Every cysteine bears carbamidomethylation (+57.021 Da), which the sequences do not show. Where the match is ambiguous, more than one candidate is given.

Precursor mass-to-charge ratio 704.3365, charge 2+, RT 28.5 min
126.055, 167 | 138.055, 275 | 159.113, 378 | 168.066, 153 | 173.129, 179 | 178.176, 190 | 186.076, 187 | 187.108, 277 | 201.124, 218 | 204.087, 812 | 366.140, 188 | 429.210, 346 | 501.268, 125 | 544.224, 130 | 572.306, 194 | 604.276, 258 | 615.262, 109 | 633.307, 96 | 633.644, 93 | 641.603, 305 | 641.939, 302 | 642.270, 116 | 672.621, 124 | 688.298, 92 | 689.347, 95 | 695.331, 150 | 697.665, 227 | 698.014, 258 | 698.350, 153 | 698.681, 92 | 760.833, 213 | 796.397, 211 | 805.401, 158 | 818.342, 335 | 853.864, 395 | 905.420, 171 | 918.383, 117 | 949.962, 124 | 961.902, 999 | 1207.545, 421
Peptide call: TVSGSASEANVEEK
Assignment confidence: 0.60
Also possible: none found
Peak assignments:
mz,ion
173.129,a2
201.124,b2
604.276,y12²⁺
689.347,y6
695.331,prec-H2O²⁺
905.420,y8
1207.545,y12

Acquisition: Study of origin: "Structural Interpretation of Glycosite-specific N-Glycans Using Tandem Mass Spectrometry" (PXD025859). The study develops StrucGP, an algorithm for interpreting site-specific N-glycan structures on intact glycopeptides from tandem mass spectra. Intact glycopeptides from mouse brain, Drosophila cells and a mixture of four standard glycoproteins were analysed, using different combinations of desalting and enrichment columns and exoglycosidase digestions (sialidase, fucosidase, hexosaminidase, galactosidase) to validate the structure assignments. Sample details: organism: Mus musculus; material: brain; treatment: sialidase. Protein cleavage by trypsin. The mass spectrometer used was Orbitrap Fusion Lumos, with HCD as the fragmentation method.